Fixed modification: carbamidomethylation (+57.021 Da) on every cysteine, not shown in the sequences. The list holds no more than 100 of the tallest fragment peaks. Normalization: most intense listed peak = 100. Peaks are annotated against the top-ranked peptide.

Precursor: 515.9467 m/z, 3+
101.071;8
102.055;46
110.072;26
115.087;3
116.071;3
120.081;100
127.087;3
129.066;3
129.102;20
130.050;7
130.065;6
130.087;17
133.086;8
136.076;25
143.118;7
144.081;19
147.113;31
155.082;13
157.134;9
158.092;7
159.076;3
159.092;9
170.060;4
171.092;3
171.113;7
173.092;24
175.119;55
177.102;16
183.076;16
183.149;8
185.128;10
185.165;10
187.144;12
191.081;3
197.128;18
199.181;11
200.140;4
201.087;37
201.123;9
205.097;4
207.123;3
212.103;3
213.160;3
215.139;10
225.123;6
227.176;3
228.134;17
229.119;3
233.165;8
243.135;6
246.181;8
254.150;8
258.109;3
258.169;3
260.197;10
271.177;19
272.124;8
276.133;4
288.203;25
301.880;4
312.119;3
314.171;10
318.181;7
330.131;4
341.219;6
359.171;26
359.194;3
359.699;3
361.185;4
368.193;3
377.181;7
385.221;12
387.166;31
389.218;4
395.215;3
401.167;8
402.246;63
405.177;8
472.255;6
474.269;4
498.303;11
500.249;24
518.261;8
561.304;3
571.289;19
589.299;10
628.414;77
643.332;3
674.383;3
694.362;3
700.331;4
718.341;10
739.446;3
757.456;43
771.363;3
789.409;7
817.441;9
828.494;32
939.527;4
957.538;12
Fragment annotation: 175.119 -> y1 +R, 288.203 -> y2 +L, 402.246 -> y3 +N, 258.169 -> y4^2 +L, 628.414 -> y5 +L, 757.456 -> y6 +E, 828.494 -> y7 +A, 957.538 -> y8 +E, 201.087 -> b2 +EA, 258.109 -> b3 +G, 405.177 -> b4 +F, 518.261 -> b5 +L, 589.299 -> b6 +A, 718.341 -> b7 +E, 158.092 -> y1-17, 271.177 -> y2-17, 385.221 -> y3-17, 498.303 -> y4-17, 739.446 -> y6-18, 939.527 -> y8-18, 183.076 -> b2-18, 387.166 -> b4-18, 500.249 -> b5-18, 571.289 -> b6-18, 700.331 -> b7-18, 771.363 -> b8-18, 102.055 -> a1, 173.092 -> a2, 377.181 -> a4, 561.304 -> a6, 101.071 -> internal AG-28, 129.066 -> internal AG, 157.134 -> internal LA-28, 177.102 -> internal GF-28, 185.128 -> internal LA, 199.181 -> internal LL-28, 200.140 -> internal LN-28, 205.097 -> internal GF, 215.139 -> internal EL-28, 225.123 -> internal EL-18, 227.176 -> internal LL, 228.134 -> internal LN, 243.135 -> internal EL, 272.124 -> internal AEA, 276.133 -> internal AGF, 312.119 -> internal EAE-18, 314.171 -> internal LAE, 318.181 -> internal GFL, 330.131 -> internal EAE, 341.219 -> internal LLN, 389.218 -> internal AGFL, 401.167 -> internal AEAE, 120.081 -> imm(F)
ID: EAGFLAEAELLNLR - near certain, 99%
Modified residues: none
Formula: C69H112N18O22
Mass error: -1.0 ppm
Matched intensity: 69%
Protein: Transketolase (TKT, P29401)
Protein positions: 88-101
Stretches of unproven order: E1-A2

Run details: Species: Homo sapiens. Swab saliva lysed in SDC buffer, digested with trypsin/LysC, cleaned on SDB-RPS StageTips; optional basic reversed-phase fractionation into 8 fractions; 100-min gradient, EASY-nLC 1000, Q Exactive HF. Sample details: material: saliva; clinical group: healthy; fraction: 4. Fragmentation type: HCD.